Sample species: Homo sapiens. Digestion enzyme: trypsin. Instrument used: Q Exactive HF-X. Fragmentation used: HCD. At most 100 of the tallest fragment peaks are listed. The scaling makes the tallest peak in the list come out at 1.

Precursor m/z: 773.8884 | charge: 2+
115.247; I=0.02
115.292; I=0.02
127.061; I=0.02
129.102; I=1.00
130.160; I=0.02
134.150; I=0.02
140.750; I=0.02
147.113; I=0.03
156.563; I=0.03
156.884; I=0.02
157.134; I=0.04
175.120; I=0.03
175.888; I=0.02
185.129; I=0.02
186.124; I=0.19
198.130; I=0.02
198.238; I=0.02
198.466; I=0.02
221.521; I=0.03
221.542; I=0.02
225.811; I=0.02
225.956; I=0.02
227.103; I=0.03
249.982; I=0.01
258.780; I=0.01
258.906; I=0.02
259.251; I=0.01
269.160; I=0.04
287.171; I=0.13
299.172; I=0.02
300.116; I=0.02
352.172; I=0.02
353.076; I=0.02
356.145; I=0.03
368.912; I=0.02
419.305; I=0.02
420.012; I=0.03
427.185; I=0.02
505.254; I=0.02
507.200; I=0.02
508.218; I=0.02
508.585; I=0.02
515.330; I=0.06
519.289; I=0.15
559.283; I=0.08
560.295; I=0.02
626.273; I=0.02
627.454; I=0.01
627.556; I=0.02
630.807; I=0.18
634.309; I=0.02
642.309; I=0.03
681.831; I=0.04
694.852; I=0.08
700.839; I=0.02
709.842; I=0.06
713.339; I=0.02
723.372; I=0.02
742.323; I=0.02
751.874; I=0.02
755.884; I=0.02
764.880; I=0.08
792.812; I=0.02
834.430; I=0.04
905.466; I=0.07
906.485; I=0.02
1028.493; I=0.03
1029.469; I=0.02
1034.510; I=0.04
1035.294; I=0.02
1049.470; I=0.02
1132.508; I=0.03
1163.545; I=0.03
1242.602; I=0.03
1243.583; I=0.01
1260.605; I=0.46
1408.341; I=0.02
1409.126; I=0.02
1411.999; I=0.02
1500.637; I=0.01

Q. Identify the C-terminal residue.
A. Lysine, K.

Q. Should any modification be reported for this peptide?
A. The answer is no.

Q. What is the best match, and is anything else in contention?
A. TGKPEEASLDSREK [99%]

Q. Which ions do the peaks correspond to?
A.
m/z 129.102: y1-H2O
m/z 147.113: y1
m/z 269.160: b3-H2O
m/z 287.171: b3
m/z 356.145: int(PEE)
m/z 427.185: int(PEEA)
m/z 519.289: y4
m/z 630.807: y11++
m/z 634.309: y5
m/z 642.309: b6
m/z 694.852: y12++
m/z 700.839: b13++
m/z 713.339: b7
m/z 723.372: y13++
m/z 764.880: precursor-H2O++
m/z 834.430: y7
m/z 905.466: y8
m/z 1028.493: b10
m/z 1034.510: y9
m/z 1163.545: y10
m/z 1242.602: y11-H2O
m/z 1243.583: y11-NH3
m/z 1260.605: y11

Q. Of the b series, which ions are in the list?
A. b3, b6, b7, b10 and b13.

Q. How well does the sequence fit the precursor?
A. Computed m/z 773.8890, giving -0.8 ppm error.

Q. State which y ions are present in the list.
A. y1, y4, y5, y7, y8, y9, y10, y11, y12 and y13.

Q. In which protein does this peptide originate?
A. Replication termination factor 2 (RTF2, Q9BY42), residues 225 to 238.